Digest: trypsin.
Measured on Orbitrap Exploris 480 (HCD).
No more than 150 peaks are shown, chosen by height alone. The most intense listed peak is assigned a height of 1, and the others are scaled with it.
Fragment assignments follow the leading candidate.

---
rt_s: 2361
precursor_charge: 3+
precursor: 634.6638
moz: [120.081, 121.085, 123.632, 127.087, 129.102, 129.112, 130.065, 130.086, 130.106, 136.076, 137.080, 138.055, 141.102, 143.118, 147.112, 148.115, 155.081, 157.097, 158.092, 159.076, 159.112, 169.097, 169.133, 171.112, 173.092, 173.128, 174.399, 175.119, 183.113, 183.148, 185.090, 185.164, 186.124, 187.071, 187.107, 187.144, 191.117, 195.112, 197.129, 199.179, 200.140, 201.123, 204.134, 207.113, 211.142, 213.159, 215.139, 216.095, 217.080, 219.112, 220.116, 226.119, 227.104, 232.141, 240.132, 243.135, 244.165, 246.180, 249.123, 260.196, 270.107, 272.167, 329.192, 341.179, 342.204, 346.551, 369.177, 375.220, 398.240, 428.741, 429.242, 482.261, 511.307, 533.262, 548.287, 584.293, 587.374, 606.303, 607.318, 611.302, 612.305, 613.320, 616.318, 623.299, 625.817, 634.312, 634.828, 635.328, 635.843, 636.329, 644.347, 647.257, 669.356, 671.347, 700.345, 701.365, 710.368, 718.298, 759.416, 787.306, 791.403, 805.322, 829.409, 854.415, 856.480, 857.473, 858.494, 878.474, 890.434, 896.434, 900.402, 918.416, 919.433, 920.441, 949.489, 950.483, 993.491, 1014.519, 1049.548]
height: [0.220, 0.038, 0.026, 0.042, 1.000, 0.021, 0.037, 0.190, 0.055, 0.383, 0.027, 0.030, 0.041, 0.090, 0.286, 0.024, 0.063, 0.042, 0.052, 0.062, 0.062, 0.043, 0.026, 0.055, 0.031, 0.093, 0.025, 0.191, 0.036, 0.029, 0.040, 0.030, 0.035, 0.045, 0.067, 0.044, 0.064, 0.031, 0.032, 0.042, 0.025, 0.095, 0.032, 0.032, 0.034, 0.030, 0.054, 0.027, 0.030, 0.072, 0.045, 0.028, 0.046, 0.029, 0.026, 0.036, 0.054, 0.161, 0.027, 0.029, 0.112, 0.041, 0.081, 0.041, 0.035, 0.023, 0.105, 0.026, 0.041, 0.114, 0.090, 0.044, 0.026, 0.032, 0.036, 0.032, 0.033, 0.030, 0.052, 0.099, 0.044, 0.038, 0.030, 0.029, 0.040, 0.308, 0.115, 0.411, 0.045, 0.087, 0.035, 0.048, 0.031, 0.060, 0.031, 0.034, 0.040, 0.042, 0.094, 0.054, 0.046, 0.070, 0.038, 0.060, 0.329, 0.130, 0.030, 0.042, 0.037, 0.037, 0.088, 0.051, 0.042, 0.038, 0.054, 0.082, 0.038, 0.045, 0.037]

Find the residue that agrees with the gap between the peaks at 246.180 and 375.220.
A gap of 129.040 fits glutamate (E), residue mass 129.043.

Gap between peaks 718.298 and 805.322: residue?
The residue mass of serine (S) is 87.032, which matches the gap of 87.024.

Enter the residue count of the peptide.
17 residues long.

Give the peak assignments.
[(147.112, "y1"), (246.180, "y2"), (375.220, "y3"), (587.374, "y5"), (759.416, "y7"), (856.480, "y8"), (428.741, "y8++"), (647.257, "b5"), (718.298, "b6"), (805.322, "b7"), (918.416, "b8"), (129.102, "y1-H2O"), (130.086, "y1-NH3"), (787.306, "b7-H2O"), (854.415, "b8-CH4SO"), (900.402, "b8-H2O"), (270.107, "internal PGD"), (342.204, "internal VLE"), (369.177, "internal PGDV"), (482.261, "internal PGDVL"), (611.302, "internal PGDVLE"), (120.081, "imm(F)"), (121.085, "imm(F) iso1"), (148.115, "y1 iso1"), (429.242, "y8++ iso1"), (612.305, "internal PGDVLE iso1")]

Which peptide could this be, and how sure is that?
  M(ox)SQHFASLKPGDVLEVK	firm

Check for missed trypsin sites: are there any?
It has none.